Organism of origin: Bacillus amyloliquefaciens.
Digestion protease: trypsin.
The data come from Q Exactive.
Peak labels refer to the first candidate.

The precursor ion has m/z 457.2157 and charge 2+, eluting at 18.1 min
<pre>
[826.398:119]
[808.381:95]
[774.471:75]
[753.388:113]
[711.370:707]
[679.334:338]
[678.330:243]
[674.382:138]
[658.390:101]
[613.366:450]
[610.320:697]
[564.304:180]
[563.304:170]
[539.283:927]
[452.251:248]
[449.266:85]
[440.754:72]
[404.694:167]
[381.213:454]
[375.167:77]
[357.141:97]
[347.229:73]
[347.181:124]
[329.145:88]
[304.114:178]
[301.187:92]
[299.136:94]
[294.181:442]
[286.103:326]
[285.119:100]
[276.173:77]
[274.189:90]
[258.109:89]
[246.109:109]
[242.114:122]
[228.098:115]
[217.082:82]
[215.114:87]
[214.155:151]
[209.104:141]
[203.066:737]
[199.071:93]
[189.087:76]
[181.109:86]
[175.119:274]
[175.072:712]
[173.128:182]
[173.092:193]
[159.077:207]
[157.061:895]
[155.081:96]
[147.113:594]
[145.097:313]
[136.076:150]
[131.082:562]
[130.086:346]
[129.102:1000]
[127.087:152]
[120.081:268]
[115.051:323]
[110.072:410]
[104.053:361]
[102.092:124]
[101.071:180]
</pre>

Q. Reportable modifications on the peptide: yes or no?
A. Negative.

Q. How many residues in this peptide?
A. 9 residues long.

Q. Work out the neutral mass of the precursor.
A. 912.417 Da, obtained as 2 × (m/z − 1.00728).

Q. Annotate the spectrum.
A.
ion	m/z
y1-H2O	129.102
y5	539.283
b2	203.066
a2	175.072
y7	711.370
y6	610.320
y1	147.113
internal AS-CO	131.082
y3	381.213
y2	294.181
y1-NH3	130.086
b3-H2O	286.103
internal TA-CO	145.097
imm(F)	120.081
y4	452.251
internal AS	159.077
internal TA	173.092
b3	304.114
y8-H2O^2+	404.694
y7-H2O^2+	347.181
y8	826.398
internal SAS-H2O	228.098
internal SAS	246.109
b4-H2O	357.141
internal TA-H2O	155.081
y8-H2O	808.381
internal DT-H2O	199.071
internal DT	217.082
y2-H2O	276.173
internal DT-CO	189.087

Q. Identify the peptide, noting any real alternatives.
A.
#1 SDTASASFK	secure, 99%